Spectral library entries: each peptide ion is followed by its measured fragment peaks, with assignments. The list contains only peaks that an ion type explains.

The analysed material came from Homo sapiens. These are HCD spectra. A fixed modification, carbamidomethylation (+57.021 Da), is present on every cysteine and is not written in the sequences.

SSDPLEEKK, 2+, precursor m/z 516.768
-----
<743.436, 100> y6
<272.090, 38> b3-H2O
<157.062, 29> b2-H2O
<129.103, 29> y1-H2O
<372.221, 23> y6(2+)
<147.078, 21> a2
<469.236, 20> PLEE internal
<646.384, 20> y5
<183.151, 17> PL-CO internal
<597.333, 16> PLEEK internal
<533.299, 16> y4
<275.211, 15> y2
<175.073, 15> b2
<858.468, 14> y7
<340.190, 14> PLE internal
<211.146, 13> PL internal
<147.114, 12> y1
<404.254, 11> y3
<290.101, 11> b3
<386.242, 9> y3-H2O
<130.087, 9> y1-NH3
<725.422, 7> y6-H2O
<185.094, 6> DP-CO internal
<429.737, 6> y7(2+)
<213.089, 3> DP internal
<259.095, 3> EE internal
<257.198, 3> y2-H2O
<455.220, 3> DPLE internal
<363.217, 3> y6-H2O(2+)
<258.146, 3> y4-H2O(2+)
-----
Match probability: 0.99

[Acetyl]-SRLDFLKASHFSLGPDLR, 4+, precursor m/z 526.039
-----
<120.081, 100> F immonium
<288.204, 80> y2
<599.324, 63> b10(2+)
<557.306, 43> y5
<514.263, 34> b4
<661.332, 29> b5
<757.424, 27> y7
<175.119, 27> y1
<670.391, 24> y6
<500.284, 20> y4
<477.917, 18> b12(3+)
<590.319, 16> b10-H2O(2+)
<774.412, 13> b6
<110.072, 12> H immonium
<270.109, 10> GPD internal
<250.646, 9> y4(2+)
<716.378, 9> b12(2+)
<383.195, 8> LGPD internal
-----
Match probability: 0.99

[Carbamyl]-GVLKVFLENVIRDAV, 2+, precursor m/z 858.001
-----
<1175.644, 100> y10
<1274.713, 77> y11
<200.103, 62> b2
<1028.575, 35> y9
<313.188, 33> b3
<242.187, 30> LK internal
<1402.807, 27> y12
<915.490, 24> y8
<540.351, 19> b5
<786.448, 19> y7
<172.109, 12> a2
<460.252, 8> y4
<522.341, 8> b5-H2O
<573.336, 8> y5
<285.193, 8> a3
<701.908, 7> y12(2+)
<523.321, 6> b5-NH3
<1515.893, 5> y13
<341.255, 5> VLK internal
<672.407, 4> y6
<488.324, 4> LKVF internal
<441.282, 4> b4
<687.420, 3> b6
<1157.633, 3> y10-H2O
<897.481, 2> y8-H2O
<512.356, 2> a5
<120.081, 2> F immonium
<1257.696, 2> y11-NH3
<228.171, 2> KV internal
<247.144, 2> VF internal
<1385.786, 2> y12-NH3
<443.226, 2> y4-NH3
<769.423, 2> y7-NH3
<849.490, 2> parent-NH3(2+)
<423.272, 1> b4-H2O
<375.240, 1> KVF internal
<456.245, 1> LENV internal
-----
Match probability: 0.99